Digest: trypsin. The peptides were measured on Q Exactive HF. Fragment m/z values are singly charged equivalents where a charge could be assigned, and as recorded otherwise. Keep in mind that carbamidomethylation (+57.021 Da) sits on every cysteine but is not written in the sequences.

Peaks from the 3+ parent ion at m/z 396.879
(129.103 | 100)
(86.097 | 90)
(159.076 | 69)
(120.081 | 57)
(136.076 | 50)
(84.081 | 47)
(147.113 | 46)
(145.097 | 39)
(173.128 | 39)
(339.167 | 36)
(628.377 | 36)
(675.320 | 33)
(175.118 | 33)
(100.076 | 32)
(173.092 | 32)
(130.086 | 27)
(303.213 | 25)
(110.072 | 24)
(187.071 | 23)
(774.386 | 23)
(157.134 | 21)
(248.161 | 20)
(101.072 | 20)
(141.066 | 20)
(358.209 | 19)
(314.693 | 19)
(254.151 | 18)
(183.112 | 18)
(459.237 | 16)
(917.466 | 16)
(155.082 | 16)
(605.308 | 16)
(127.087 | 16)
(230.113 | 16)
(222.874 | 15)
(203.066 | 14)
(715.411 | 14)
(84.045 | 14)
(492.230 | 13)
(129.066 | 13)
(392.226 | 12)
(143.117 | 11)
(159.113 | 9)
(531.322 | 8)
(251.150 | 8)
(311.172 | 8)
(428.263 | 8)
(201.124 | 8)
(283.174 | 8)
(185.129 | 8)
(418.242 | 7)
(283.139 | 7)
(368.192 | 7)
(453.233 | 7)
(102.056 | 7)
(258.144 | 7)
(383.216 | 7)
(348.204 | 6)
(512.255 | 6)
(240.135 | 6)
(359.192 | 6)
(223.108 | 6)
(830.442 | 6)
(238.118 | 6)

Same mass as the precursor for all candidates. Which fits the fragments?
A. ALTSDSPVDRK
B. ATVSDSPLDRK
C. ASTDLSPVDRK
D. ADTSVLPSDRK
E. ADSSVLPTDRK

Selected: B, ATVSDSPLDRK.

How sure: firm, 99%
Explained peaks:
* 147.113 = y(1) +K
* 303.213 = y(2) +R
* 418.242 = y(3) +D
* 531.322 = y(4) +L
* 628.377 = y(5) +P
* 314.693 = y(5)++
* 715.411 = y(6) +S
* 358.209 = y(6)++
* 830.442 = y(7) +D
* 917.466 = y(8) +S
* 459.237 = y(8)++
* 173.092 = b(2) +AT
* 359.192 = b(4) +VS
* 129.103 = y(1)-H2O
* 130.086 = y(1)-NH3
* 155.082 = b(2)-H2O
* 254.151 = b(3)-H2O
* 145.097 = a(2)
* 84.081 = imm K-NH3
* 86.097 = imm L/I